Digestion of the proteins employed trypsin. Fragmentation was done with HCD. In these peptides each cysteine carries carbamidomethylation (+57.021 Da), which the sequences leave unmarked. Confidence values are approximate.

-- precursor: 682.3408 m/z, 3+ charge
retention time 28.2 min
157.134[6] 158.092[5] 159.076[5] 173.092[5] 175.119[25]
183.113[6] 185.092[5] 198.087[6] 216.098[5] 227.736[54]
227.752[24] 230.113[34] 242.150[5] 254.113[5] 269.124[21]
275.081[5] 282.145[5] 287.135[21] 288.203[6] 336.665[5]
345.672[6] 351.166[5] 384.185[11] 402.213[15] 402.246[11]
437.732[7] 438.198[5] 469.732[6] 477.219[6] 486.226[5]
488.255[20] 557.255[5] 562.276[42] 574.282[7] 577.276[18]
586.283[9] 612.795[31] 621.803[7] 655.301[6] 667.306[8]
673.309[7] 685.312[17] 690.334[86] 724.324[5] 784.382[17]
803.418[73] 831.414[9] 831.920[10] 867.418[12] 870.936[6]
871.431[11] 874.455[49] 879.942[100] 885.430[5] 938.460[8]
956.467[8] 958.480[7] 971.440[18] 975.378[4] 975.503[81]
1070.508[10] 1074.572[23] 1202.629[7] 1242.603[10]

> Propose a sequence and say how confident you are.
ASQPPSSSTQVTAIQCNIR - 99%

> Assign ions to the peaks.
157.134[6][unknown] 158.092[5][y1-NH3] 159.076[5][b2] 173.092[5][TA internal] 175.119[25][y1]
183.113[6][unknown] 185.092[5][PS internal] 198.087[6][SQ-H2O internal] 216.098[5][SQ internal] 227.736[54][unknown]
227.752[24][unknown] 230.113[34][TQ internal] 242.150[5][IQ internal] 254.113[5][unknown] 269.124[21][b3-H2O]
275.081[5][CN internal] 282.145[5][PPS internal] 287.135[21][b3] 288.203[6][y2] 336.665[5][unknown]
345.672[6][y5 2+] 351.166[5][unknown] 384.185[11][b4] 402.213[15][y6 2+] 402.246[11][y3]
437.732[7][y7 2+] 438.198[5][unknown] 469.732[6][unknown] 477.219[6][unknown] 486.226[5][unknown]
488.255[20][y8 2+] 557.255[5][PPSSST internal] 562.276[42][y4] 574.282[7][unknown] 577.276[18][unknown]
586.283[9][unknown] 612.795[31][unknown] 621.803[7][unknown] 655.301[6][b7] 667.306[8][unknown]
673.309[7][y5-NH3] 685.312[17][unknown] 690.334[86][y5] 724.324[5][b8-H2O] 784.382[17][unknown]
803.418[73][y6] 831.414[9][y15 2+] 831.920[10][y15 2+ iso1] 867.418[12][unknown] 870.936[6][y16-H2O 2+]
871.431[11][y16-NH3 2+] 874.455[49][y7] 879.942[100][y16 2+] 885.430[5][unknown] 938.460[8][unknown]
956.467[8][unknown] 958.480[7][y8-NH3] 971.440[18][b10] 975.378[4][unknown] 975.503[81][y8]
1070.508[10][b11] 1074.572[23][y9] 1202.629[7][y10] 1242.603[10][b13]

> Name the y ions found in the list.
y1, y2, y3, y4, y5, y6, y7, y8, y9, y10, y15 and y16.